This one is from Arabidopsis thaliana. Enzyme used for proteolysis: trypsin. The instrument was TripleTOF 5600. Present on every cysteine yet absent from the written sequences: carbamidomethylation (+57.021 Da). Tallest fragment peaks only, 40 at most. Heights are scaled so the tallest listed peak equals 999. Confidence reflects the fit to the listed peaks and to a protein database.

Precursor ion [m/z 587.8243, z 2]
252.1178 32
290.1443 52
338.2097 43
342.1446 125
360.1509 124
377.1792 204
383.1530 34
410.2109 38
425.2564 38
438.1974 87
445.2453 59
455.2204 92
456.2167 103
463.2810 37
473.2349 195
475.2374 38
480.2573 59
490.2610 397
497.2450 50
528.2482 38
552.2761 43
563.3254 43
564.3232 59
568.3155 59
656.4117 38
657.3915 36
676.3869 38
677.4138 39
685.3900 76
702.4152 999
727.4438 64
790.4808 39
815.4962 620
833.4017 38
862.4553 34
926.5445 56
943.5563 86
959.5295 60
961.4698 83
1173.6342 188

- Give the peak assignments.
  290.1443 y2 +DR
377.1792 y3 +S
490.2610 y4 +L
702.4152 y6 +LV
815.4962 y7 +L
943.5563 y8 +Q
360.1509 b4
473.2349 b5 +L
685.3900 b7 +LV
463.2810 y8-H2O++
342.1446 b4-H2O
455.2204 b5-H2O
568.3155 b6-H2O
657.3915 a7

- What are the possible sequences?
  SGSQLLVLSDR - 99%

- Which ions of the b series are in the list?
  b4, b5 and b7.

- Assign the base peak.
  You are looking at y6 at m/z 702.4152, which corresponds to the last 6 residues (LVLSDR), charge 1+.